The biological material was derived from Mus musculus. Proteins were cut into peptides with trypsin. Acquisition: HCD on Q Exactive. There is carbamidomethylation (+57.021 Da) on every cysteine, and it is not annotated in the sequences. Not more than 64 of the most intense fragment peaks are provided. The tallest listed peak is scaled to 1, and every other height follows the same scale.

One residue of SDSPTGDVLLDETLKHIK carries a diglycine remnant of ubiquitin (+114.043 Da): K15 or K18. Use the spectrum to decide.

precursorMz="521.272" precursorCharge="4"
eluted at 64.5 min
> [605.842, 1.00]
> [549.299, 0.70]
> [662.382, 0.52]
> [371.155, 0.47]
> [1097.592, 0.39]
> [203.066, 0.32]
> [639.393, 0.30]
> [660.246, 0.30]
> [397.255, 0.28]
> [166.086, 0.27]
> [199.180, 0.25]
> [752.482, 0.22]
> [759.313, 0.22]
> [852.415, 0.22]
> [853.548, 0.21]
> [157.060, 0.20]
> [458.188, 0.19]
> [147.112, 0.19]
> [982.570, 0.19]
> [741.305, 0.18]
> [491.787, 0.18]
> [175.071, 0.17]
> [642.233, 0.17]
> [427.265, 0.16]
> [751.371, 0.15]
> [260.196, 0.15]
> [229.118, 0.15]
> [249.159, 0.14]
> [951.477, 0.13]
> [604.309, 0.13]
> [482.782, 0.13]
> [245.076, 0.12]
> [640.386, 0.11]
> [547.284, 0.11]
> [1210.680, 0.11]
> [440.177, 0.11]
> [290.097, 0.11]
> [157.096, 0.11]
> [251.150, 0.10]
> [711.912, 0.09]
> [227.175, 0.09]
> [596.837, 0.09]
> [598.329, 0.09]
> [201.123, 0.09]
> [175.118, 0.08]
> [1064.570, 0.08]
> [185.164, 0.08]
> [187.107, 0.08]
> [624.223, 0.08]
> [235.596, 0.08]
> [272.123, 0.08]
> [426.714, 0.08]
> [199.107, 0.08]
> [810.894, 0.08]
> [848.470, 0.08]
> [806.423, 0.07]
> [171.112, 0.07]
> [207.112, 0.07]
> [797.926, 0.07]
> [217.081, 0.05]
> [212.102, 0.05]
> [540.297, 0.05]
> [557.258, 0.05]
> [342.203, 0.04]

y1+ at 147.112, y2+ at 260.196 and y3+ at 397.255 can be explained by K15 but not by K18. K15 is the site: SDSPTGDVLLDETLK(gg)HIK.

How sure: 0.99
Peak labels:
  147.112 y1+
  260.196 y2+
  397.255 y3+
  639.393 y4+
  752.482 y5+
  427.265 y6++
  982.570 y7+
  491.787 y7++
  1097.592 y8+
  549.299 y8++
  1210.680 y9+
  605.842 y9++
  662.382 y10++
  711.912 y11++
  848.470 y14++
  598.329 y15+++
  203.066 b2+
  290.097 b3+
  660.246 b7+
  759.313 b8+
  482.782 y7-H2O++
  540.297 y8-H2O++
  596.837 y9-H2O++
  642.233 b7-H2O+
  741.305 b8-H2O+
  175.071 a2+
  171.112 PT-CO internal
  199.107 PT internal
  199.180 LL-CO internal
  201.123 LD-CO internal
  217.081 DE-CO internal
  227.175 LL internal
  229.118 LD internal
  245.076 DE internal
  251.150 HI internal
  272.123 GDV internal
  342.203 LLD internal
  371.155 PTGD internal